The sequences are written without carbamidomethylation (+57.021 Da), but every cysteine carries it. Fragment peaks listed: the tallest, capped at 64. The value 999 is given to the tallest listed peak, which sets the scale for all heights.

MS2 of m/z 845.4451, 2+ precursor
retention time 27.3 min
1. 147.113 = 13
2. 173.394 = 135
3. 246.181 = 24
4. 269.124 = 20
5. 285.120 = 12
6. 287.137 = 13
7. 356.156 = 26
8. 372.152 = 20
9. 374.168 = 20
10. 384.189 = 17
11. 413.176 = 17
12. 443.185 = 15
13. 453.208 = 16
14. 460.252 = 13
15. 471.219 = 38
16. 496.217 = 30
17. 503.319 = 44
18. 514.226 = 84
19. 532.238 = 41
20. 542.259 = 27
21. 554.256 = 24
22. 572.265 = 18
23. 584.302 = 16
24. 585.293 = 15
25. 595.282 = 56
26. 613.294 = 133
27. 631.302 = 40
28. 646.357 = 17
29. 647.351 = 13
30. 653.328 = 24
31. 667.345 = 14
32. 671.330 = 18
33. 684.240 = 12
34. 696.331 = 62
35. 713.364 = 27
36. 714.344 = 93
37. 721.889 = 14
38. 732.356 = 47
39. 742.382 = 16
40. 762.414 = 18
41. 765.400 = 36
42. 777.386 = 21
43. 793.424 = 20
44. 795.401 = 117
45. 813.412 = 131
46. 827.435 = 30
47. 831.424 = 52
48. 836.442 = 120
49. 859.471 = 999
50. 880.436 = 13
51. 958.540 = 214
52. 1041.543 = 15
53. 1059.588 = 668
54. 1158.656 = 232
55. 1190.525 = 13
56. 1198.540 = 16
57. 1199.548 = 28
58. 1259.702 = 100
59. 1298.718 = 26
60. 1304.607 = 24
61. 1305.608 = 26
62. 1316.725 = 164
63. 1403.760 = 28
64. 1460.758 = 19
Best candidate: AASGSGTVTVPMQGTVVK (99%)
Formula: C71H124N20O25S; Matched intensity: 77%; Bond coverage: 11 of 17; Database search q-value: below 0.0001; From protein: biotin carboxylase (accA1, A0A0D8FYI1); Residues: 516-533; Neutral mass: 1688.876 Da; Specificity: one end was not made by the enzyme; Stretches of unproven order: A1-G4, M12-Q13, G14-V16
Fragment matches: 147.113 = y1 | 246.181 = y2 | 269.124 = b4-H2O | 287.137 = b4 | 356.156 = b5-H2O | 374.168 = b5 | 413.176 = b6-H2O | 503.319 = y5 | 514.226 = b7-H2O | 532.238 = b7 | 613.294 = b8-H2O | 631.302 = b8 | 714.344 = b9-H2O | 721.889 = y15-H2O^2 | 732.356 = b9 | 762.414 = y7 | 765.400 = y16-H2O^2 | 813.412 = b10-H2O | 831.424 = b10 | 836.442 = p-H2O^2 | 859.471 = y8 | 958.540 = y9 | 1059.588 = y10 | 1158.656 = y11 | 1259.702 = y12 | 1298.718 = y13-H2O | 1316.725 = y13 | 1403.760 = y14

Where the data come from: The sample was taken from Ferrimicrobium acidiphilum DSM 19497. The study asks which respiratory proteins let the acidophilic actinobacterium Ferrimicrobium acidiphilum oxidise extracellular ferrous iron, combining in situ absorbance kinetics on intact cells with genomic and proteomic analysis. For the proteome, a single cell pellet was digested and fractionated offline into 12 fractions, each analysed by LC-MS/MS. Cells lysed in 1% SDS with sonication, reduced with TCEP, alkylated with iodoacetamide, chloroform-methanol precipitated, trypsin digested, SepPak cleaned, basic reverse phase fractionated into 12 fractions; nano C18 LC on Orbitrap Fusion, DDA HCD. The sample: run type: fraction series; strain: DSM 19497; material: cells; fraction: basic reverse phase fraction 08. The protease here was trypsin. The instrument was Orbitrap Fusion, and the fragmentation method was HCD.